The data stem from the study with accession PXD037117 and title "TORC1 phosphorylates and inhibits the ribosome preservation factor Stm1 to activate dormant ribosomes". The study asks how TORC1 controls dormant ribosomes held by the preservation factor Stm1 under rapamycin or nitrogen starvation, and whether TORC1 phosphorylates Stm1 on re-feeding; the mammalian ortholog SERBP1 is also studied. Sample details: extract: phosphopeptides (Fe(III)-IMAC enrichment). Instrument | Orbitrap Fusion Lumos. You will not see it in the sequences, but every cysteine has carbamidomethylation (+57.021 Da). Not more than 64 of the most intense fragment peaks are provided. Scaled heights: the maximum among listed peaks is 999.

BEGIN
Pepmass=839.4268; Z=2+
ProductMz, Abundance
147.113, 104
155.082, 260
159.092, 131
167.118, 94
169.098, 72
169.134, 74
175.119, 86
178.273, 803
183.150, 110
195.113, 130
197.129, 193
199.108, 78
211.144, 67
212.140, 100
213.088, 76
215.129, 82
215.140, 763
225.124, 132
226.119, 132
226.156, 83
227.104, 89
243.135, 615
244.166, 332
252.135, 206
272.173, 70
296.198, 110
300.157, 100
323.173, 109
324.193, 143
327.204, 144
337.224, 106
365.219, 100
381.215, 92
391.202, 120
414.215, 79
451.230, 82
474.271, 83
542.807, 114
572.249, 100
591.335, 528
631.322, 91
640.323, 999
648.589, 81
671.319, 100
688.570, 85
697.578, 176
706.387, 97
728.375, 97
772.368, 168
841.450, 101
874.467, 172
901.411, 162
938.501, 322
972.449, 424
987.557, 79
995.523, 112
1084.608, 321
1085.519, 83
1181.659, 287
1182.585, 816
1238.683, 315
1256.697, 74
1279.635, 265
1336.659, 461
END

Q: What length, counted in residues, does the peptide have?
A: 15 residues long.

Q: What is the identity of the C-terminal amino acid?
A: K (lysine).

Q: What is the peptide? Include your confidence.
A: ELVGPPLAETVFT(ph)PK 99%

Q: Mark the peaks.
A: y1 (147.113) | int. GP (155.082) | int. PP-CO (167.118) | int. PL-CO (183.150) | int. PP (195.113) | int. PL (211.144) | a2 (215.140) | b2-H2O (225.124) | y2-H2O (226.156) | b2 (243.135) | y2 (244.166) | int. GPP (252.135) | b3-H2O (324.193) | y3-H3PO4 (327.204) | int. GPPL (365.219) | b4-H2O (381.215) | y4-H3PO4 (474.271) | y10-H3PO4^2 (542.807) | y4 (572.249) | y11-H3PO4^2 (591.335) | y11-H2O^2 (631.322) | y11^2 (640.323) | y5 (671.319) | y6 (772.368) | y8-H3PO4 (874.467) | y7 (901.411) | y8 (972.449) | y9-H3PO4 (987.557) | y10-H3PO4 (1084.608) | y11-H3PO4 (1181.659) | y10 (1182.585) | y12-H3PO4 (1238.683) | y11 (1279.635) | y12 (1336.659)

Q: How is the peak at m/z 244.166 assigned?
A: The ion y2 gives the peak at m/z 244.166; it corresponds to the last 2 residues (PK), charge 1+.

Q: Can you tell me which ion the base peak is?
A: The annotation at m/z 640.323 is y11^2, which stands for the last 11 residues (PPLAETVFTPK), charge 2+.